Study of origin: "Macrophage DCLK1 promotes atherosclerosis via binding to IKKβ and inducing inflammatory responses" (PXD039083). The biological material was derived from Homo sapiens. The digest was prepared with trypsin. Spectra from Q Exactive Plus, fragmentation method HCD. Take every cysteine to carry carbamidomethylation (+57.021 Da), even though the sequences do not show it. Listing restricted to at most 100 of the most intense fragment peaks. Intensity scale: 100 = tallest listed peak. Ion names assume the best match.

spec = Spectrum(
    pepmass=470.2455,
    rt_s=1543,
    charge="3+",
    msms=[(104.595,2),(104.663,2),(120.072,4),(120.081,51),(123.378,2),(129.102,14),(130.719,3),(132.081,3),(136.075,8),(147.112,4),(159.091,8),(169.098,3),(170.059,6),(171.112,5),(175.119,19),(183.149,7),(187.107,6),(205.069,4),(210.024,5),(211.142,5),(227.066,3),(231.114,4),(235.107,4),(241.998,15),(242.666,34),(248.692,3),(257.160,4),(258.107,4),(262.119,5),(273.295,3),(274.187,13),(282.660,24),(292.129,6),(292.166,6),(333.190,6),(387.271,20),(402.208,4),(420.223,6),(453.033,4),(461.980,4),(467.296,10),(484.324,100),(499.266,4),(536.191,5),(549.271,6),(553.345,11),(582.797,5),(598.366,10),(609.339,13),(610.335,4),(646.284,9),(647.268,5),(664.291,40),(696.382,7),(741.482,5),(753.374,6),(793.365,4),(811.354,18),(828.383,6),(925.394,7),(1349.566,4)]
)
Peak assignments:
y1	175.119
y2	274.187
y3	387.271
y4	484.324
y4(2+)	242.666
y5	598.366
b2	292.166
b3	420.223
b4	549.271
b5	664.291
b6	811.354
b7	925.394
y2-17	257.160
y4-17	467.296
b3-18	402.208
b5-18	646.284
b5-17	647.268
int(PL-28)	183.149
int(PL)	211.142
int(QE)	258.107
int(FN)	262.119
int(YQ)	292.129
imm(F)	120.081
imm(Y)	136.075
Peptide call: KYQEDFNPLVR (0.99)
Elemental formula: C64H97N17O19
Backbone bonds with an ion: 9 of 10
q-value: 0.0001
Protein: Queuine tRNA-ribosyltransferase accessory subunit 2 (QTRT2, Q9H974)
Species: Homo sapiens
Stretches of unproven order: K1-Y2